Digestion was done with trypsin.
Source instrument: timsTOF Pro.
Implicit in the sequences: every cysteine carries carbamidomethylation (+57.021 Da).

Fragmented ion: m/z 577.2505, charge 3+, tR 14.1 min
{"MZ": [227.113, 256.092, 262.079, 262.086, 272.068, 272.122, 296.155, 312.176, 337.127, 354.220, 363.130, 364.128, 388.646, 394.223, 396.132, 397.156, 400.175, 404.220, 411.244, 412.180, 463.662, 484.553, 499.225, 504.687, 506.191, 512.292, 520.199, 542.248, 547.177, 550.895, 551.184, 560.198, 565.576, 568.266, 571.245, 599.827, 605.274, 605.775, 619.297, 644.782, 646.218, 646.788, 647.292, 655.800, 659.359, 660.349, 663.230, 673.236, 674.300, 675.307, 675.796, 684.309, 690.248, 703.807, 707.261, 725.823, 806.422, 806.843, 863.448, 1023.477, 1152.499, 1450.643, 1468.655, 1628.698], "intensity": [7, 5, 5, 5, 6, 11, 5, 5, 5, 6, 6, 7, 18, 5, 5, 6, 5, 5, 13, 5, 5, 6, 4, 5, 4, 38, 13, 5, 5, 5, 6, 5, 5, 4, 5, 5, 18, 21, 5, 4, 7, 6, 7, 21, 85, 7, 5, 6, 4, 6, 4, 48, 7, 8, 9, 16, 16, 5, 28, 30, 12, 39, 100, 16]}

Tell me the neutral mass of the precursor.
Neutral mass = 3 × (m/z − 1.00728) = 1728.730 Da.

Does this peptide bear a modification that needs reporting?
Negative.

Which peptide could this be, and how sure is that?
{"TCTGTGECGFFTVHR": "99%"}

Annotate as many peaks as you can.
312.176 y2 | 411.244 y3 | 512.292 y4 | 659.359 y5 | 806.422 y6 | 863.448 y7 | 1023.477 y8 | 605.274 y10 2+ | 655.800 y11 2+ | 684.309 y12 2+ | 1468.655 y13 | 1628.698 y14 | 262.086 b2 | 363.130 b3 | 707.261 b7 | 646.788 y11-H2O 2+ | 675.307 y12-H2O 2+ | 675.796 y12-NH3 2+ | 1450.643 y13-H2O | 725.823 y13-H2O 2+ | 571.245 prec-H2O 3+ | 605.775 y10 2+ iso1 | 647.292 y11-H2O 2+ iso1

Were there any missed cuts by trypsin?
No site was missed.

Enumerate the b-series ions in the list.
b2, b3 and b7.